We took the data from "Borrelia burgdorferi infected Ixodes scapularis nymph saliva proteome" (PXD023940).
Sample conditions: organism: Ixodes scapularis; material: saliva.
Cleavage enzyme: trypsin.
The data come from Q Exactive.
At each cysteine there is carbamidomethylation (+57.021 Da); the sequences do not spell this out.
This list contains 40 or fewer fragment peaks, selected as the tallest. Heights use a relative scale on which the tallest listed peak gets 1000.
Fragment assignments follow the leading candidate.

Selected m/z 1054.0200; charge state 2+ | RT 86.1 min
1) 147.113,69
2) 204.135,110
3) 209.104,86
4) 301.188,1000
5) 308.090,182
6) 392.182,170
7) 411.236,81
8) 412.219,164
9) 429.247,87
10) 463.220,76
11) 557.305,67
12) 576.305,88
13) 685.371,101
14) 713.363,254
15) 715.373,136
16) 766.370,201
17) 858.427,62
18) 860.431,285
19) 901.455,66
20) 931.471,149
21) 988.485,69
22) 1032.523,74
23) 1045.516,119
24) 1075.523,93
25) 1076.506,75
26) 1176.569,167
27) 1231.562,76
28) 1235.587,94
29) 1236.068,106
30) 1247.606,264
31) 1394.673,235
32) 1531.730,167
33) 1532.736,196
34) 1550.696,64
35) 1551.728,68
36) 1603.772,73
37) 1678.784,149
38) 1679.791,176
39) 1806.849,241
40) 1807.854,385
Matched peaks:
147.113 y1 +K
204.135 y2 +G
301.188 y3 +P
429.247 y4 +Q
557.305 y5 +Q
715.373 y7 +SA
901.455 y8 +W
988.485 y9 +S
1075.523 y10 +S
1176.569 y11 +T
1247.606 y12 +A
1394.673 y13 +F
1531.730 y14 +H
766.370 y14++
858.427 y16++ +LA
392.182 b3 +YLD
576.305 b5 +LA
713.363 b6 +H
860.431 b7 +F
931.471 b8 +A
1032.523 b9 +T
1678.784 b15
1806.849 b16 +Q
411.236 y4-H2O
412.219 y4-NH3
685.371 a6
209.104 int AH
1532.736 y14 M+1
1679.791 b15 M+1
1807.854 b16 M+1
Likeliest peptide: YLDLAHFATSSWSAQQPGK (prob. 0.98)
Formula: C96H139N25O29 | Precursor error: +4.0 ppm | Cleavages seen: 14 of 18 | From protein: Secreted cystatin, putative (8053082, B7PKZ0) | Protein's organism: Ixodes scapularis